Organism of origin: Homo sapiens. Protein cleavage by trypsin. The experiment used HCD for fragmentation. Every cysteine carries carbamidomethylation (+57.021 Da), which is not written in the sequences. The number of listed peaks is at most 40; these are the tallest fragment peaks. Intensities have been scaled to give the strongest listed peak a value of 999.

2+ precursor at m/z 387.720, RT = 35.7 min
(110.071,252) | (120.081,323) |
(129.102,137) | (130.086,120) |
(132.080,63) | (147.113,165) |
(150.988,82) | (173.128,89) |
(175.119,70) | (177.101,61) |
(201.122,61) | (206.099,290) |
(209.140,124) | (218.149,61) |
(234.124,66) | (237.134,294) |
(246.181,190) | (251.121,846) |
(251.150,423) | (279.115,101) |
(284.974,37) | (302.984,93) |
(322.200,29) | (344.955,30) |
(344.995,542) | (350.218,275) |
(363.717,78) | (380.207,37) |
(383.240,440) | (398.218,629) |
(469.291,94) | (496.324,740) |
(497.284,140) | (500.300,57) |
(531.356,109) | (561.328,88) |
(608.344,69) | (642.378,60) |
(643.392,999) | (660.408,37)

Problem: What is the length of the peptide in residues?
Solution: A total of 6 residues.

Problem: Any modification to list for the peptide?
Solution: Nope.

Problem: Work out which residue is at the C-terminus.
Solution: Lysine, i.e. K.

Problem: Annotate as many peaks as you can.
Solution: {"643.392": "y5", "251.121": "a2", "496.324": "y4", "398.218": "int(FLH)", "383.240": "y3", "251.150": "int(LH)", "120.081": "imm(F)", "237.134": "int(HV)", "350.218": "int(LHV)", "110.071": "imm(H)", "246.181": "y2", "147.113": "y1", "497.284": "int(FLHV)", "129.102": "y1-H2O", "209.140": "int(HV-CO)", "130.086": "y1-NH3", "279.115": "b2", "322.200": "y5++"}

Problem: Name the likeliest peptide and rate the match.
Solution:
1) MFLHVK - firm, 98%